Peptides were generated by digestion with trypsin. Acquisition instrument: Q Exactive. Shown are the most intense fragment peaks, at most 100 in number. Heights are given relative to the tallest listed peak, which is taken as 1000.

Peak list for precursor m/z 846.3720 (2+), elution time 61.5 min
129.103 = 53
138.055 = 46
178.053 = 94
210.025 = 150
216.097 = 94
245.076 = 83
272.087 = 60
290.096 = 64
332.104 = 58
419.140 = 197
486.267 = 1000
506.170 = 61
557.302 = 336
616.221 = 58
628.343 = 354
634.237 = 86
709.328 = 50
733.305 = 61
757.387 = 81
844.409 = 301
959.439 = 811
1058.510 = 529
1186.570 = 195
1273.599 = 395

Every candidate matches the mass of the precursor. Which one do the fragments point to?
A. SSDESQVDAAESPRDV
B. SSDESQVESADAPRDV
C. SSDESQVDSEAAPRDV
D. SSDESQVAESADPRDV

Answer: C, SSDESQVDSEAAPRDV. Matched b and y ion counts: 11 for A, 11 for B, 14 for C and 10 for D.

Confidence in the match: very high
Assigned peaks:
internal SQ 216.10
internal DE 245.08
b3-H2O 272.09
b3 290.10
b4 419.14
y4 486.27
b5 506.17
y5 557.30
b6-H2O 616.22
y6 628.34
b6 634.24
b7 733.31
y7 757.39
y8 844.41
y9 959.44
y10 1058.51
y11 1186.57
y12 1273.60